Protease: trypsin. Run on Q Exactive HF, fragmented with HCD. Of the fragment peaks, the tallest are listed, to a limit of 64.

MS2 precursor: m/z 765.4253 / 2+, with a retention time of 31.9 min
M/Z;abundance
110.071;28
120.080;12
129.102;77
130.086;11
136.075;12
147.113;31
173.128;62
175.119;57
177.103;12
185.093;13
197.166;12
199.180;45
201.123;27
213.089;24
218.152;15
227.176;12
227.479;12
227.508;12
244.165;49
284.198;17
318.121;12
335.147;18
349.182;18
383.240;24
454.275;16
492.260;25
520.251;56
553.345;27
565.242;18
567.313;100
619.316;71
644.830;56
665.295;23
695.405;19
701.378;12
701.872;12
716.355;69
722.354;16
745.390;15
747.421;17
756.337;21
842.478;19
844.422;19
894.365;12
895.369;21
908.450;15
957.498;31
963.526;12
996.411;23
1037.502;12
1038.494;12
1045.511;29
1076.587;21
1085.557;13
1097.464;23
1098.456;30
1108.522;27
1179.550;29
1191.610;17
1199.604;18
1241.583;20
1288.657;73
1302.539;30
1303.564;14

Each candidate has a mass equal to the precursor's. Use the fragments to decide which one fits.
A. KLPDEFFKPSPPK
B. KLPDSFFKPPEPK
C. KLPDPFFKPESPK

It's B: KLPDSFFKPPEPK.

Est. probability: 0.99
Ion assignments:
ion	m/z
immonium F	120.08
y1-H2O	129.10
y1-NH3	130.09
y1	147.11
y2	244.17
y5	567.31
y11 2+	644.83
y6	695.41
y12 2+	701.38
int(PDSFFK)	722.35
y7	842.48
b8	963.53
y9	1076.59
y10	1191.61
y11	1288.66